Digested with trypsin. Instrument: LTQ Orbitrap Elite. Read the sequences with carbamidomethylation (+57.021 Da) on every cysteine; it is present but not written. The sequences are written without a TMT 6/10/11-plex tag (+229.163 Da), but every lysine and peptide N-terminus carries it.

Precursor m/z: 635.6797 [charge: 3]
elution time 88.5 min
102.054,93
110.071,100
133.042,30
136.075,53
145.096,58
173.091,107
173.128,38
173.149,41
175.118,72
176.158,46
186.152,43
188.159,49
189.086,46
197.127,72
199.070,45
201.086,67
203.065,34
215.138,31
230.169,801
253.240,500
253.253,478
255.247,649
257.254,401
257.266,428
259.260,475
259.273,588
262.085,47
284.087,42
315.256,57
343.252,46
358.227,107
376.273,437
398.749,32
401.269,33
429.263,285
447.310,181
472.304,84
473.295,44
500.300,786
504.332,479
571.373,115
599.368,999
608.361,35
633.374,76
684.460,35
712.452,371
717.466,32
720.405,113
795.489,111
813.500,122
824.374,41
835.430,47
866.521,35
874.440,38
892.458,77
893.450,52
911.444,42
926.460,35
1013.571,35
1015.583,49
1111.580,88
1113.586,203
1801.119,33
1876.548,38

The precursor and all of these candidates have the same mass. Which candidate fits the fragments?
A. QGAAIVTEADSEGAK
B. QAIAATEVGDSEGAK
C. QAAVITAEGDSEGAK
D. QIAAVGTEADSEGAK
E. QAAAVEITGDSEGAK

C.

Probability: 99%
What each peak is: y1 376.273, y2 447.310, y3 504.332, y4 633.374, y5 720.405, y6 835.430, y7 892.458, b1 358.227, b2 429.263, b3 500.300, b4 599.368, b5 712.452, b6 813.500, b8 1013.571, y7-H2O 874.440, b6-H2O 795.489, b7-H2O 866.521, a2 401.269, a3 472.304, a4 571.373, a5 684.460, int. TA-CO 145.096, int. TA 173.091, int. IT-H2O 197.127, int. AE 201.086, int. DS 203.065, int. IT 215.138, immonium E 102.054, intact tag 230.169